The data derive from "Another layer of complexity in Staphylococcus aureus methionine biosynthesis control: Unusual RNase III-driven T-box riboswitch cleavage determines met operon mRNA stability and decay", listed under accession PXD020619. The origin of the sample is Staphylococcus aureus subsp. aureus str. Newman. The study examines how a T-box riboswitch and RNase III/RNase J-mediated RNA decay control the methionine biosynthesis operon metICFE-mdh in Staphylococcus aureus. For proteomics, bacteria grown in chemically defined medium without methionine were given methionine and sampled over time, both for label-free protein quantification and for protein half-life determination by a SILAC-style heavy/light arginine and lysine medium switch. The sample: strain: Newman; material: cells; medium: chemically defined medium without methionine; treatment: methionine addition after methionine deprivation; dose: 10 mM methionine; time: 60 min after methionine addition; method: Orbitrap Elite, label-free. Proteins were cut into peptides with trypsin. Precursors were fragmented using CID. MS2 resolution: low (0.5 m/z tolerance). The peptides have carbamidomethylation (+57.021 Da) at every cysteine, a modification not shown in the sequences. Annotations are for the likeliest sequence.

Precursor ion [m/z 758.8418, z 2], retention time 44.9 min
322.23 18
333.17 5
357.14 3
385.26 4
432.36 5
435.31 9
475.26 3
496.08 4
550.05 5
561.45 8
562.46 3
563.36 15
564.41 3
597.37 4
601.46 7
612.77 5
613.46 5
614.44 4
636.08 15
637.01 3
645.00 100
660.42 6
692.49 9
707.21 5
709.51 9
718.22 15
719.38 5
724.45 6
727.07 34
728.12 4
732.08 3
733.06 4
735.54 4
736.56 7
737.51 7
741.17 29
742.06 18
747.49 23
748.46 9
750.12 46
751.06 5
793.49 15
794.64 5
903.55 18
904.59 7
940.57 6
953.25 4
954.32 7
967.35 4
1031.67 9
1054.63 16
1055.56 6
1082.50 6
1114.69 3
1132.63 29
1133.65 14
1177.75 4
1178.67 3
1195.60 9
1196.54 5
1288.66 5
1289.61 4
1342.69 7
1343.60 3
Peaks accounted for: 322.23 -> y2, 435.31 -> y3, 563.36 -> y4, 564.41 -> y4+i, 601.46 -> y9²⁺, 636.08 -> y10-H2O²⁺, 645.00 -> y10²⁺, 692.49 -> y5, 707.21 -> b6-NH3, 709.51 -> y11²⁺, 724.45 -> b6, 750.12 -> precursor-H2O²⁺, 793.49 -> y6, 794.64 -> y6+i, 940.57 -> y7, 954.32 -> b8, 1054.63 -> y8, 1055.56 -> y8+i, 1082.50 -> b9, 1195.60 -> b10, 1196.54 -> b10+i, 1288.66 -> y10, 1289.61 -> y10+i, 1342.69 -> b11, 1343.60 -> b11+i
Peptide candidates: {"VESM(ox)NM(ox)TEQIFR": "99%"}
Mods: oxidation on M4 and oxidation on M6; Chemical formula: C62H101N17O23S2; Theoretical neutral mass: 1515.6698 Da; Cleavages seen: 11 of 11